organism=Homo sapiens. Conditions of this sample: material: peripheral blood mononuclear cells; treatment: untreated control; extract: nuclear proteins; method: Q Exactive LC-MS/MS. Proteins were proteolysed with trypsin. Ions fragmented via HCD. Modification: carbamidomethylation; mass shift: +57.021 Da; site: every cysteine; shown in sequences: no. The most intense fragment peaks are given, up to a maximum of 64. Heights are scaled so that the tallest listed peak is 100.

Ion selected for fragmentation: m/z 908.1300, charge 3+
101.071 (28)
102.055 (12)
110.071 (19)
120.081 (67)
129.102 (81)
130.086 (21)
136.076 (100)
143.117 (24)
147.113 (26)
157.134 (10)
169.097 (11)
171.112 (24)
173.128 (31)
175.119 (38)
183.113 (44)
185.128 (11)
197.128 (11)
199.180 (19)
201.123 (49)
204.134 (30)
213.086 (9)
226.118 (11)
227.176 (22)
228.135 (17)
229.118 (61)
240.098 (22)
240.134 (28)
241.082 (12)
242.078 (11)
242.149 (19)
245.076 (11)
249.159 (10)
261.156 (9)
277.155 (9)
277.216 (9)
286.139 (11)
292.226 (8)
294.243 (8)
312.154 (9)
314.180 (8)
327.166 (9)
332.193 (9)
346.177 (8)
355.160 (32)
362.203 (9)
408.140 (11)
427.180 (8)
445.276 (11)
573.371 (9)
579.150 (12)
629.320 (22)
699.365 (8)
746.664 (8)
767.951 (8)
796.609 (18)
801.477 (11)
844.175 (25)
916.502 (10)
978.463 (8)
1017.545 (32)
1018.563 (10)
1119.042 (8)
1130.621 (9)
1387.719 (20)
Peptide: LDGSLDEYLSLQ(deam)EQLTDVEKLQGK
P(correct): 0.55
Alternative assignments: LDGSLDEYLSLQEQLTDVEKLQGK as its M+1 isotope, 0.35; LDGSLDEYLSLQEQ(deam)LTDVEKLQGK, 0.05
Organism: Homo sapiens
Observed mass: 2721.368 Da
Interpreted peaks (first sequence): y1 (147.113), y2 (204.134), y3 (332.193), y4 (445.276), y5 (573.371), y7 (801.477), y8 (916.502), y9 (1017.545), y10 (1130.621), y12 (1387.719), y19++ (1119.042), b2 (229.118), b3 (286.139), y1-H2O (129.102), y1-NH3 (130.086), y3-H2O (314.180), b4-H2O (355.160), a2 (201.123), DEY internal (408.140), Imm-Q (101.071), Imm-E (102.055), Imm-Y (136.076)